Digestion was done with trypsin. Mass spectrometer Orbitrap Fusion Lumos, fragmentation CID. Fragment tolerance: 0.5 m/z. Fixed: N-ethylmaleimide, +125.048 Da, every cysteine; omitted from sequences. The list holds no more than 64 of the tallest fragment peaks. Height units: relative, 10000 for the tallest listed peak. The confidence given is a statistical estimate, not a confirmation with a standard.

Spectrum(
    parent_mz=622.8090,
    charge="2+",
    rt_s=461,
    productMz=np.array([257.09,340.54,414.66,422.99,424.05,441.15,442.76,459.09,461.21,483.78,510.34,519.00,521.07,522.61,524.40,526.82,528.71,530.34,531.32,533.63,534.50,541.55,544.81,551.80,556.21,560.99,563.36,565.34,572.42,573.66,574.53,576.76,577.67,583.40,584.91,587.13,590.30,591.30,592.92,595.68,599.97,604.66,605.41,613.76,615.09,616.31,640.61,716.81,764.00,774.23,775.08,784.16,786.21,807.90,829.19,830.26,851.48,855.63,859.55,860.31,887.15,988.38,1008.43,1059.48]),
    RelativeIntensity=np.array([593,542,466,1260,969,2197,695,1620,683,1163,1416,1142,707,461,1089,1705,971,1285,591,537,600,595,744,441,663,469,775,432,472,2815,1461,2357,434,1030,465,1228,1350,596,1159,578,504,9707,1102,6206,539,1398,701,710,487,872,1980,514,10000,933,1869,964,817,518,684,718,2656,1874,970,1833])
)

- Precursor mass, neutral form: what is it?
  Taking the proton mass 1.00728 off the m/z and then multiplying by 2 gives 1243.603 Da.

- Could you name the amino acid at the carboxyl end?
  That is lysine (K).

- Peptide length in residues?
  12 residues in total.

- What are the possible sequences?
  ANATTPVEAENK, 0.99

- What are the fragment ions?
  [(257.09, "b3"), (441.15, "b5-H2O"), (459.09, "b5"), (461.21, "y4"), (530.34, "y10^2"), (556.21, "b6"), (587.13, "y11^2"), (590.30, "y5"), (591.30, "y5 M+1"), (613.76, "prec-H2O^2"), (784.16, "b8"), (786.21, "y7"), (887.15, "y8"), (988.38, "y9"), (1059.48, "y10")]